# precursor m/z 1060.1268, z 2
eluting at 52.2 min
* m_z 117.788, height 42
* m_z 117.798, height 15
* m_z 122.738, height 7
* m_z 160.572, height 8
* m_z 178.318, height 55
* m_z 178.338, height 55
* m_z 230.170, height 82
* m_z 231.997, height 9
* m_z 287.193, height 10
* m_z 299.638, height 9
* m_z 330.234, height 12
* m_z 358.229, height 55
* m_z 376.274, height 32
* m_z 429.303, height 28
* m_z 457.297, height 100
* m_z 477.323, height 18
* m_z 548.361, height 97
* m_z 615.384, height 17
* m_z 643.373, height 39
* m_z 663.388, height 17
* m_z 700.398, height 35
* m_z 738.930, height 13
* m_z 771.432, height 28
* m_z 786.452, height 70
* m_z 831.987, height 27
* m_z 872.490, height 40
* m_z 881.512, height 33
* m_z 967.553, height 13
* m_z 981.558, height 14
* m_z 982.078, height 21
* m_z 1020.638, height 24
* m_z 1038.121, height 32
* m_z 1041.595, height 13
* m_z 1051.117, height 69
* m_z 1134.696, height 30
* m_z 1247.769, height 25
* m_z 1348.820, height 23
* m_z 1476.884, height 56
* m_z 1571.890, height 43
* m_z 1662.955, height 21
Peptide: (+229.16)-GAVWGATLNK(+229.16)DATK(+229.16)
ID confidence: 0.99
Chemical formula: C87[13C]12H162N21[15N]3O26 | Intensity explained: 79% | Protein: Serine-threonine kinase receptor-associated protein (STRAP, Q9Y3F4) | Protein positions: 60-73 | Species: Homo sapiens | Observed mass: 2118.239 Da | Order taken from the database: none
Peak labels:
ion	m/z
intact tag	230.170
b1	287.193
a2	330.234
b2	358.229
y1	376.274
a3	429.303
b3	457.297
y2	477.323
y3	548.361
y7-H2O++	615.384
b4	643.373
y4	663.388
b5	700.398
y10++	738.930
b6	771.432
b11++	786.452
y11++	831.987
b7	872.490
y12++	881.512
b8-H2O	967.553
y5	1020.638
precursor-H2O++	1051.117
y6	1134.696
y7	1247.769
y8	1348.820
y10	1476.884
b11	1571.890
y11	1662.955

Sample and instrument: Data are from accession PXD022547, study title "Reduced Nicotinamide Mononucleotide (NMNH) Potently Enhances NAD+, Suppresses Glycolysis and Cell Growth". organism=Homo sapiens. Sample conditions: material: cultured cells. Protein cleavage by trypsin. Fragment spectra were generated by HCD and measured on Orbitrap Fusion Lumos.